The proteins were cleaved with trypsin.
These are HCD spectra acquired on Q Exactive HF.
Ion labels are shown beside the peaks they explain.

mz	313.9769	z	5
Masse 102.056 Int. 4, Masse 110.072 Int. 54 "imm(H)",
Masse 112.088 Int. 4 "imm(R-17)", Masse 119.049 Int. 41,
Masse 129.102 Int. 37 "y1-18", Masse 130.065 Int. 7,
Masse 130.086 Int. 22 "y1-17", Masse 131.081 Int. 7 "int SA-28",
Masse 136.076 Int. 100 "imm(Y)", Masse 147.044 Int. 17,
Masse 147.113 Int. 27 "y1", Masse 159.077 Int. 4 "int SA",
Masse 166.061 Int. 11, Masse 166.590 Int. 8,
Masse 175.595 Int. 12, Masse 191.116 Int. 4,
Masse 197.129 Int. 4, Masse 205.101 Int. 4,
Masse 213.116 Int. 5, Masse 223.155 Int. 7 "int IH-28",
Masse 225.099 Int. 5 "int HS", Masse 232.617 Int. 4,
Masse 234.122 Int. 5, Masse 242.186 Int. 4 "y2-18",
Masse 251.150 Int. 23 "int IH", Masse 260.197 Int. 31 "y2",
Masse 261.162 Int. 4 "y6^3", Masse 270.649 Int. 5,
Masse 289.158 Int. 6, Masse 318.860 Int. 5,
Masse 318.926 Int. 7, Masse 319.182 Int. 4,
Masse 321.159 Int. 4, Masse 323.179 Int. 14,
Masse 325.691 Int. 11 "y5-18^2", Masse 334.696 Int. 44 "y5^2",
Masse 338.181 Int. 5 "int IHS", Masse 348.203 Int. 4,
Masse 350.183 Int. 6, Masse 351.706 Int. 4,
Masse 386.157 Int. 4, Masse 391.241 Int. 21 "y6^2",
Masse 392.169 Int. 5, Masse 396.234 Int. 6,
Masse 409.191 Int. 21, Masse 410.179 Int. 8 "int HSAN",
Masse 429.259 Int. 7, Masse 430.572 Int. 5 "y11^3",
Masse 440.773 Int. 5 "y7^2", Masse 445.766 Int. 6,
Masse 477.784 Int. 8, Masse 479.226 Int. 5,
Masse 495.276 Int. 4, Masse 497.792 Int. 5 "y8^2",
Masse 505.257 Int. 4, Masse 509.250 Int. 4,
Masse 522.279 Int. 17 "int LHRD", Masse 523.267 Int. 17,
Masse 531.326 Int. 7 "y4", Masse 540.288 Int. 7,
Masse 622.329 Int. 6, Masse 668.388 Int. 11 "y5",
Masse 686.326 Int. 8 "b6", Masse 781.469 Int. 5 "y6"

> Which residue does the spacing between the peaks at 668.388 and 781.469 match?
The match is leucine or isoleucine (L/I): gap 113.081, residue mass 113.084.

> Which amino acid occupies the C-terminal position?
Lysine, written K.

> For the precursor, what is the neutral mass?
1564.848 Da, found by subtracting 1.00728 from the m/z and multiplying the difference by 5.

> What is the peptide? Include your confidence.
YIHSANVLHRDLK
Assignment confidence: secure
Competing matches: -

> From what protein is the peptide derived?
Mitogen-activated protein kinase 1 (Mapk1, P63085), residues 137 to 149; number of other genes with the same peptide: 4.

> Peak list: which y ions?
y1, y2, y4, y5, y6, y7, y8 and y11.

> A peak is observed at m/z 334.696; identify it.
The identity of the m/z 334.696 peak is y5^2: the last 5 residues (HRDLK), charge 2+.

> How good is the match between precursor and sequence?
By calculation the m/z is 313.9768, which means an error of +0.5 ppm.